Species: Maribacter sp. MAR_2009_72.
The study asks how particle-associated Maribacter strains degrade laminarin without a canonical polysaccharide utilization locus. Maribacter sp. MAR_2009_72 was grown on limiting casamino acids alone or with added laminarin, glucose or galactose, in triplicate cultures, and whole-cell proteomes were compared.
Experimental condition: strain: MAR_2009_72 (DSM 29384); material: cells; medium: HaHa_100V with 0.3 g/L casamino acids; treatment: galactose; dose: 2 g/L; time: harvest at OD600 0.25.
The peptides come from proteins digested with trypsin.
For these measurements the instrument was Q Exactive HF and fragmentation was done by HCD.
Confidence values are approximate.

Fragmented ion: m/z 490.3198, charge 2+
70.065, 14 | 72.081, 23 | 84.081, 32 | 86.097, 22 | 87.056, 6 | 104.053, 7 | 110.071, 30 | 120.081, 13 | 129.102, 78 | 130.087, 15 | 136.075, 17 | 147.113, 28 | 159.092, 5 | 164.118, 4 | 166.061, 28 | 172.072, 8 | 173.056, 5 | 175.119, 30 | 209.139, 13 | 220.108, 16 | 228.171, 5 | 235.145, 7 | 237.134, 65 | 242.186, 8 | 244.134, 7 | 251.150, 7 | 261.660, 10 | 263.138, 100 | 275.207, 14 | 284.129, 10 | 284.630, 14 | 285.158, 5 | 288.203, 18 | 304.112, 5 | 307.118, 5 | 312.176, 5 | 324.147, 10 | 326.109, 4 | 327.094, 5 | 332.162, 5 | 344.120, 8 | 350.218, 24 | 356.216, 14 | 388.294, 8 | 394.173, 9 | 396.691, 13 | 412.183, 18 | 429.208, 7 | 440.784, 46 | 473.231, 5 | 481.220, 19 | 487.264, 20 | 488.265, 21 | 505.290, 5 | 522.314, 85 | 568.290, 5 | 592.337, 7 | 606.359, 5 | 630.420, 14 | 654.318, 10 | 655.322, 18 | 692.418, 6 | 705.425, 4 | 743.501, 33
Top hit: VHLIELKK 0.99
Calculated monoisotopic mass: 978.6226 Da; Error: +2.5 ppm; Share of listed intensity explained: 42%; Bond coverage: 6 of 7; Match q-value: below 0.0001; Precursor neutral mass: 978.625 Da
Ion assignments:
70.065, 14 <unassigned> | 72.081, 23 <imm V> | 84.081, 32 <imm K-NH3> | 86.097, 22 <imm L/I> | 87.056, 6 <unassigned> | 104.053, 7 <unassigned> | 110.071, 30 <imm H> | 120.081, 13 <unassigned> | 129.102, 78 <y1-H2O> | 130.087, 15 <y1-NH3> | 136.075, 17 <unassigned> | 147.113, 28 <y1> | 159.092, 5 <unassigned> | 164.118, 4 <unassigned> | 166.061, 28 <unassigned> | 172.072, 8 <unassigned> | 173.056, 5 <unassigned> | 175.119, 30 <unassigned> | 209.139, 13 <a2> | 220.108, 16 <unassigned> | 228.171, 5 <unassigned> | 235.145, 7 <unassigned> | 237.134, 65 <b2> | 242.186, 8 <unassigned> | 244.134, 7 <unassigned> | 251.150, 7 <unassigned> | 261.660, 10 <unassigned> | 263.138, 100 <unassigned> | 275.207, 14 <y2> | 284.129, 10 <unassigned> | 284.630, 14 <unassigned> | 285.158, 5 <unassigned> | 288.203, 18 <unassigned> | 304.112, 5 <unassigned> | 307.118, 5 <unassigned> | 312.176, 5 <unassigned> | 324.147, 10 <unassigned> | 326.109, 4 <unassigned> | 327.094, 5 <unassigned> | 332.162, 5 <unassigned> | 344.120, 8 <unassigned> | 350.218, 24 <b3> | 356.216, 14 <int LIE> | 388.294, 8 <y3> | 394.173, 9 <unassigned> | 396.691, 13 <unassigned> | 412.183, 18 <unassigned> | 429.208, 7 <unassigned> | 440.784, 46 <y7++> | 473.231, 5 <unassigned> | 481.220, 19 <unassigned> | 487.264, 20 <unassigned> | 488.265, 21 <unassigned> | 505.290, 5 <unassigned> | 522.314, 85 <unassigned> | 568.290, 5 <unassigned> | 592.337, 7 <unassigned> | 606.359, 5 <unassigned> | 630.420, 14 <y5> | 654.318, 10 <unassigned> | 655.322, 18 <unassigned> | 692.418, 6 <unassigned> | 705.425, 4 <b6> | 743.501, 33 <y6>